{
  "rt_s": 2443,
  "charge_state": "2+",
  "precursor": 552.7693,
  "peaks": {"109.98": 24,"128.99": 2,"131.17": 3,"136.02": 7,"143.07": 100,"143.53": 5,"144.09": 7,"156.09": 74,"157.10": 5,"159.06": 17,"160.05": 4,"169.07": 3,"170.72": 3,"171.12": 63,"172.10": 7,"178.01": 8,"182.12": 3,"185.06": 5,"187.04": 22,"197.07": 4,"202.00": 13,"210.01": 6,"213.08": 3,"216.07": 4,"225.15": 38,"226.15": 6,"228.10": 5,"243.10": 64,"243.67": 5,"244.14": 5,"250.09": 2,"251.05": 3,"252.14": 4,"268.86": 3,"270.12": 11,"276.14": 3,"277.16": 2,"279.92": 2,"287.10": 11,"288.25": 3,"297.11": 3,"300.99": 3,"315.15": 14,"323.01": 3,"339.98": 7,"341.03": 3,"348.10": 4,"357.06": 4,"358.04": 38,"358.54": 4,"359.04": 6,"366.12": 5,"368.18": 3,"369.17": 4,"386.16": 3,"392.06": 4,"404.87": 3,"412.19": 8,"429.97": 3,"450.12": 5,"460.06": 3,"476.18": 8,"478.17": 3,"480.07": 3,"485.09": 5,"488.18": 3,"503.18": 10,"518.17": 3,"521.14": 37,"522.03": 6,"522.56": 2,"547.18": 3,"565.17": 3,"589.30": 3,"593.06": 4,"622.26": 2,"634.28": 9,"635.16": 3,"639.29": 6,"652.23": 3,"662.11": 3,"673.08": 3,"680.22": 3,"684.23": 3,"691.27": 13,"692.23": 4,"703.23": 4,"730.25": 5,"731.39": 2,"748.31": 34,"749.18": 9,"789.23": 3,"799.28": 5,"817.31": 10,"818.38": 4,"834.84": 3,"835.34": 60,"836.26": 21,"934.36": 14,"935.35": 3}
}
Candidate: GLVSGGLYDSH
Confidence: high
Close rivals: none in contention
Chemical formula: C48H73N13O17; Precursor error: -0.6 ppm; Share of listed intensity explained: 61%; Backbone bonds with an ion: 9 of 10; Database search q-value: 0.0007; Observed mass: 1103.524 Da; Termini: one end was not made by the enzyme
Interpreted peaks:
109.98: immonium H
136.02: immonium Y
143.07: a2
156.09: y1
171.12: b2
243.10: y2
252.14: b3-18
270.12: b3
358.04: y3
503.18: y4-18
521.14: y4
522.03: y4 M+1
634.28: y5
635.16: y5 M+1
691.27: y6
692.23: y6 M+1
748.31: y7
749.18: y7 M+1
817.31: y8-18
818.38: y8-18 M+1
835.34: y8
836.26: y8 M+1
934.36: y9
935.35: y9 M+1

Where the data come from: Digestion of the proteins employed trypsin. Fragmented by HCD. Low-resolution MS/MS; allow 0.5 m/z on fragment masses.